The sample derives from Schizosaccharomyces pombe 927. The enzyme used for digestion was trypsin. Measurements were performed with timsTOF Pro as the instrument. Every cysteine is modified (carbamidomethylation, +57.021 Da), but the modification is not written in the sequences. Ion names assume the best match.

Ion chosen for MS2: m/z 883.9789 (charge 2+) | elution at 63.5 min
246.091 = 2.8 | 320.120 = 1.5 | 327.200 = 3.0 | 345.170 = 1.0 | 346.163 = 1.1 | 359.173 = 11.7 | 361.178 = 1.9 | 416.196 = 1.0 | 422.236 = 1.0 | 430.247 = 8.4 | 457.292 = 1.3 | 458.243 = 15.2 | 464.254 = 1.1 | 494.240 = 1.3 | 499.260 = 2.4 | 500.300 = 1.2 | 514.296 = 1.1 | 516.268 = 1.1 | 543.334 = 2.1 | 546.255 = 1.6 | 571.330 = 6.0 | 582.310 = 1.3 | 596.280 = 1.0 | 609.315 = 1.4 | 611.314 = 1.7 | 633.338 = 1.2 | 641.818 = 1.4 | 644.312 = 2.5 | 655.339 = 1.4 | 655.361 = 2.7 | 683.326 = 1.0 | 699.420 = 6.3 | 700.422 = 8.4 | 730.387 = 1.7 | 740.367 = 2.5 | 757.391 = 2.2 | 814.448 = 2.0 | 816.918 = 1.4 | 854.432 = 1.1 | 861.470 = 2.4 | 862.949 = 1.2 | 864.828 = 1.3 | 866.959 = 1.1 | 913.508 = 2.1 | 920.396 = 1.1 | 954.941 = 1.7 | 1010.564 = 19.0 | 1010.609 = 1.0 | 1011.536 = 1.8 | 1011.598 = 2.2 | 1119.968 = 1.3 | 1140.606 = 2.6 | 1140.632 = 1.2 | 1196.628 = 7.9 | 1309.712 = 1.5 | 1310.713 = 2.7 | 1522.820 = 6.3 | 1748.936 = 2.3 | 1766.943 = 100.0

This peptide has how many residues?
Residues: 16.

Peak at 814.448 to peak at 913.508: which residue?
Here the gap is 99.060, a match for valine (V) with its residue mass of 99.068.

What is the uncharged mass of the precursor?
1765.943 Da; that is (m/z − 1.00728) times 2.

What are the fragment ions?
699.420: y6 | 814.448: y7 +D | 913.508: y8 +V | 1010.564: y9 +P | 1196.628: y11 +GE | 1309.712: y12 +I | 655.361: y12²⁺ | 1522.820: y14 +NV | 359.173: b3 +IMN | 458.243: b4 +V | 571.330: b5 +I | 757.391: b7 +GE | 854.432: b8 +P | 611.314: b6-NH3 | 740.367: b7-NH3 | 430.247: a4 | 543.334: a5 | 1766.943: precursor

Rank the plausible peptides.
* IMNVIGEPVDERGPIK (confidence 0.99)

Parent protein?
ATP synthase subunit beta, mitochondrial (atp2, P22068), residues 141 to 156.

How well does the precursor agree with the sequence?
Calculated m/z: 883.9771; error: +2.0 ppm.